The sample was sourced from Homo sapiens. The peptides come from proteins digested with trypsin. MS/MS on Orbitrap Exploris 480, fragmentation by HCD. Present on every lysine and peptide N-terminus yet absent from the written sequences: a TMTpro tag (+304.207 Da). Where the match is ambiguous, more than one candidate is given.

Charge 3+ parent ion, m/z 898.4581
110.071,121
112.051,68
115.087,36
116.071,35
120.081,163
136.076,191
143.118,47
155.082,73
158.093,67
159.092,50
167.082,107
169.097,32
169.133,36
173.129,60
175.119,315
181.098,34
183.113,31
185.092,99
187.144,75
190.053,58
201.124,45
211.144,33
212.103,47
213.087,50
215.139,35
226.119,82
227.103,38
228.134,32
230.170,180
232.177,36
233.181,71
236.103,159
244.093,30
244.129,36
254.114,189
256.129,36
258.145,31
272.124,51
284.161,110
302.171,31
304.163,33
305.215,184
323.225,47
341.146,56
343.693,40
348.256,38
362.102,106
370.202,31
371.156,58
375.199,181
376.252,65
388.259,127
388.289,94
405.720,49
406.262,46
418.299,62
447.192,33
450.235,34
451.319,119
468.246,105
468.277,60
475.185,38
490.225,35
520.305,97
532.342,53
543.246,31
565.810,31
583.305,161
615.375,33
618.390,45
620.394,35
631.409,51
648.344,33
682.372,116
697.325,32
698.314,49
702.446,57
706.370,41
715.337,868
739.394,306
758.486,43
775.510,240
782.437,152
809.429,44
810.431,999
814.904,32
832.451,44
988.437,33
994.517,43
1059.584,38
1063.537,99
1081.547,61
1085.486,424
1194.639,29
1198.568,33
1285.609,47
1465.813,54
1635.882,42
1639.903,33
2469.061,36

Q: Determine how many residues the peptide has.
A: The peptide is 23 residues long.

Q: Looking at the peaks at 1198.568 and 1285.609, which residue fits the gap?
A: Peak-to-peak difference 87.041; matches serine (S), residue mass 87.032.

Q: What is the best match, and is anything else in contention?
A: YDVGAPSSITISLPGTDPQDAER (99%)

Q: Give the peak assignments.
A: 810.43 = b5, 715.34 = y6, 1085.49 = y10, 175.12 = y1, 739.39 = b4, 136.08 = immonium Y, 305.22 = tag ion, 375.20 = y3, 583.31 = b2, 782.44 = a5, 682.37 = b3, 284.16 = int. SIT-H2O, 167.08 = int. PS-H2O, 1063.54 = b8-H2O, 185.09 = int. PS, 226.12 = int. PQ, 187.14 = int. IT-CO, 155.08 = int. PG, 158.09 = y1-NH3, 1081.55 = b8, 173.13 = int. SI-CO, 468.28 = b1, 371.16 = int. PGTD, 341.15 = int. DPQ, 272.12 = int. DVG, 213.09 = int. DP, 698.31 = y6-NH3, 1285.61 = y12, 201.12 = int. SI, 994.52 = b7, 256.13 = int. APS, 215.14 = int. IT, 490.23 = y4, 1198.57 = y11, 988.44 = y9, 304.16 = y2, 211.14 = int. LP, 697.33 = y6-H2O, 169.10 = int. AP, 228.13 = int. VGA, 183.11 = int. SI-H2O, 302.17 = int. SIT, 543.25 = y10^2, 244.09 = int. QD, 1194.64 = b9

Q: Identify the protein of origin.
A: Transmembrane protein 115 (TMEM115, Q12893), residues 260 to 282.

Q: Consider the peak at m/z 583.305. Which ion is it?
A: The peak at m/z 583.305 is b2: the first 2 residues (YD), charge 1+.

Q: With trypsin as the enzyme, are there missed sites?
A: Missed sites: 0.